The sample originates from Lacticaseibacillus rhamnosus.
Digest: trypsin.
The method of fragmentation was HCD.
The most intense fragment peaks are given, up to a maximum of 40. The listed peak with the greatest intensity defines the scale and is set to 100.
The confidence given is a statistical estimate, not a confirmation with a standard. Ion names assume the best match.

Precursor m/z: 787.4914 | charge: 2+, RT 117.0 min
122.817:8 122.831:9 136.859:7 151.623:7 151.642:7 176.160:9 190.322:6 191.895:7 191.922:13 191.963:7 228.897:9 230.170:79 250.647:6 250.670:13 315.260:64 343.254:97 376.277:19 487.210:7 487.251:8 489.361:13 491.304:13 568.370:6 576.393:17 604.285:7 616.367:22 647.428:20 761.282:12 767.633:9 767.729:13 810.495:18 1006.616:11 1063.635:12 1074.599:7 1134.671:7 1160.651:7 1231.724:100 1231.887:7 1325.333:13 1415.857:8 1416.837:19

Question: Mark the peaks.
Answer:
- y1 +K[+229.1629], 376.277
- y2 +L, 489.361
- y3 +S, 576.393
- y4 +A, 647.428
- y5 +Y, 810.495
- y7 +PV, 1006.616
- y8 +G, 1063.635
- y9 +A, 1134.671
- y10 +P, 1231.724
- y10^2+, 616.367
- b1 +[+229.1629]-I, 343.254
- b4 +PAG, 568.370
- a1, 315.260
- intact tag, 230.170

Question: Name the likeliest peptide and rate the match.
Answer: [+229.1629]-IPAGPVYASLK[+229.1629], 99%

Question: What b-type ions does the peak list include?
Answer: b1 and b4.